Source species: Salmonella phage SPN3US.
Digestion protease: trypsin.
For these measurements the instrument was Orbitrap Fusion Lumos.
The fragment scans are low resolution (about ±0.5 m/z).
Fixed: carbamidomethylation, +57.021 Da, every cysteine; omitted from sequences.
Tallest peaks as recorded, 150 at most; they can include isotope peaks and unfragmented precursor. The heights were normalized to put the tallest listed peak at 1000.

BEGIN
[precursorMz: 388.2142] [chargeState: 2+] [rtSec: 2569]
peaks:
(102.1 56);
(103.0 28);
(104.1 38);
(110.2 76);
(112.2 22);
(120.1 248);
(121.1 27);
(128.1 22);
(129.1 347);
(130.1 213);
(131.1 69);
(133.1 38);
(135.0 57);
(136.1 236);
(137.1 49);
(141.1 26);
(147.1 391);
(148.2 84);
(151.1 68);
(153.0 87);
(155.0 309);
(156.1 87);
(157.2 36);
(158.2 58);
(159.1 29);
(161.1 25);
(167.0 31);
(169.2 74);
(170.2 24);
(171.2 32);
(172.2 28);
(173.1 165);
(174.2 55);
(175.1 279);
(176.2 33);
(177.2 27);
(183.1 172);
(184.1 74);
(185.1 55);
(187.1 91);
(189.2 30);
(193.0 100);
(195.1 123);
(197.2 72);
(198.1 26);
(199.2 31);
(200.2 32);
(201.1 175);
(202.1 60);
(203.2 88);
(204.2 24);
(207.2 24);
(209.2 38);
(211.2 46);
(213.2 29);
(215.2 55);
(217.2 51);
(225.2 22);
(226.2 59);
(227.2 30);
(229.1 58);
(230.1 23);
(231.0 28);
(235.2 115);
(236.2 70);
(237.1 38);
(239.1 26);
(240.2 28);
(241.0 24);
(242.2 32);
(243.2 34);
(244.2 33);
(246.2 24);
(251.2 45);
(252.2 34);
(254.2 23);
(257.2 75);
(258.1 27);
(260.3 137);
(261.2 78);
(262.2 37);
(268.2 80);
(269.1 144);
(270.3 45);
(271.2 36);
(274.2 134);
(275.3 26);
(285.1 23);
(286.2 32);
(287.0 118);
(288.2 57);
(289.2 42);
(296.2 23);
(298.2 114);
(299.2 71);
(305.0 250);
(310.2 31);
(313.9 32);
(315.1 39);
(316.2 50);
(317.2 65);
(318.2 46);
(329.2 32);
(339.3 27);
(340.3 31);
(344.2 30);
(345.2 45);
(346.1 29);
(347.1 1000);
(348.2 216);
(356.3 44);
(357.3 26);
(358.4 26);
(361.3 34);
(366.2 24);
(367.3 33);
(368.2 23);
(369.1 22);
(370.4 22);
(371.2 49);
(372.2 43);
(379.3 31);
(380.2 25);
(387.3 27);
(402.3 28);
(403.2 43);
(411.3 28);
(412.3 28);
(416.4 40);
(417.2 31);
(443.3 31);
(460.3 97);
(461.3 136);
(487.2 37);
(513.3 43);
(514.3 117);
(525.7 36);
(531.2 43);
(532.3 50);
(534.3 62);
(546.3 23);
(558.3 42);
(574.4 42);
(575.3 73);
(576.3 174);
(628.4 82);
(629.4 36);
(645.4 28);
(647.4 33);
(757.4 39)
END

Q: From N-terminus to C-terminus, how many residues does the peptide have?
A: Residues: 7.

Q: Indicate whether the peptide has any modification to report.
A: No, nothing to report.

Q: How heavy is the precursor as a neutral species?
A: 774.414 Da, i.e. (m/z − 1.00728) × 2.

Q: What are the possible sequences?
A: EADLSLK (0.99)

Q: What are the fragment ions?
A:
- a1, 102.1
- y1-H2O, 129.1
- y1, 147.1
- a2, 173.1
- b2-H2O, 183.1
- b2, 201.1
- y2, 260.3
- b3-H2O, 298.2
- b3, 316.2
- y3, 347.1
- y4, 460.3
- y5, 575.3
- y6-H2O, 628.4

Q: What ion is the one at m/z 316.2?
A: At m/z 316.2 the ion is b3, which denotes the first 3 residues (EAD), charge 1+.

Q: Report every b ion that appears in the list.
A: b2 and b3.

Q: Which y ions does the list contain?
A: y1, y2, y3, y4 and y5.

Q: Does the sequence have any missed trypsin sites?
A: Missed cleavages: none.